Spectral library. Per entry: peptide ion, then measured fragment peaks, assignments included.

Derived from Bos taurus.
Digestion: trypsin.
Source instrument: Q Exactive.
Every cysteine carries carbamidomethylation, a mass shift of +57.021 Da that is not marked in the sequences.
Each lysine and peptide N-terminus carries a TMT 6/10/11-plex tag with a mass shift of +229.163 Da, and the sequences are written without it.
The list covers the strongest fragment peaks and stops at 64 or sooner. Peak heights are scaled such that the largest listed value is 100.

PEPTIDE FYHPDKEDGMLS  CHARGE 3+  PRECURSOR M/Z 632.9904
1220.604, 4 <y(9)>; 1088.597, 3; 1002.469, 5; 974.480, 4; 900.517, 6; 871.432, 8 <b(5)-H2O>; 839.918, 7 <b(10) 2+>; 825.918, 8; 814.413, 7 <int. PDKED>; 774.396, 14 <b(9) 2+>
745.887, 8 <b(8) 2+>; 708.463, 3; 699.389, 3 <int. PDKE>; 677.361, 28 <b(3)>; 649.365, 14 <a(3)>; 602.335, 5 <int. DKE>; 596.345, 23; 560.281, 11; 550.949, 10; 540.302, 49 <b(2)>
534.948, 5; 516.602, 36; 512.307, 11 <a(2)>; 507.269, 3; 497.594, 15; 483.350, 19; 473.334, 5; 463.743, 15; 459.251, 4; 455.354, 6
445.223, 7 <b(5) 2+>; 436.221, 7 <b(5)-H2O 2+>; 416.234, 3; 407.711, 7; 377.238, 28 <b(1)>; 376.276, 16; 350.198, 7; 349.244, 8 <a(1)>; 339.184, 8 <b(3) 2+>; 330.272, 4
325.187, 10; 285.675, 5; 248.181, 22; 230.170, 72 <tag ion>; 228.181, 4; 226.119, 9; 219.134, 6 <y(2)>; 213.087, 7 <int. PD>; 188.160, 6; 187.144, 4
185.092, 3 <int. PD-CO>; 175.156, 7; 175.119, 11; 173.150, 4; 159.092, 4; 157.133, 4; 136.076, 19 <imm Y>; 120.081, 7 <imm F>; 115.087, 8; 110.072, 100 <imm H>
106.050, 4 <y(1)>; 104.053, 9 <imm M>; 102.055, 4 <imm E>; 101.072, 3
Conf.: 0.99